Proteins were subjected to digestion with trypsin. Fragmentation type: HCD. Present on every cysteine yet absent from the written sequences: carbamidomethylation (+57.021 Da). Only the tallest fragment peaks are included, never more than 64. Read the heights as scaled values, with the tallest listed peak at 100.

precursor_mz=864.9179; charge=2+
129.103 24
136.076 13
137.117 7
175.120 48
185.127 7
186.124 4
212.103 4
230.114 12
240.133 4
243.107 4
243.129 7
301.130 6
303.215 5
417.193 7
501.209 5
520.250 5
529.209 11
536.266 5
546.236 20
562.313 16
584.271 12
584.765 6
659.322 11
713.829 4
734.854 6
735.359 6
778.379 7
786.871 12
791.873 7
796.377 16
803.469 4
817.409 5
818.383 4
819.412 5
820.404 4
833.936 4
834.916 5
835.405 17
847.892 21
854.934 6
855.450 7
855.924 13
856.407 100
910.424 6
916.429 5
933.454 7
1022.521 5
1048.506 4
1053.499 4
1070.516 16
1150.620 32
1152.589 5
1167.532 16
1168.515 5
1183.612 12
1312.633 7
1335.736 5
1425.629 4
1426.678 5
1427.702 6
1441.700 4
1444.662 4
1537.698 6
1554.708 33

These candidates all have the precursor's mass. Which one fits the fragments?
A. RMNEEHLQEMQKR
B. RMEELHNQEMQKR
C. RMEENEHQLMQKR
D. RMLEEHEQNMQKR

Choice B (RMEELHNQEMQKR).

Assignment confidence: 99%
Marked peaks: 175.120 y1, 303.215 y2, 417.193 b3, 529.209 b4-NH3, 546.236 b4, 562.313 y4, 584.271 b9^2, 659.322 b5, 778.379 b6-H2O, 786.871 y12^2, 796.377 b6, 819.412 y6, 855.924 precursor-H2O^2, 856.407 precursor-NH3^2, 910.424 b7, 916.429 y7-NH3, 933.454 y7, 1053.499 y8-NH3, 1070.516 y8, 1167.532 b9, 1183.612 y9, 1312.633 y10, 1441.700 y11, 1537.698 b12-NH3, 1554.708 b12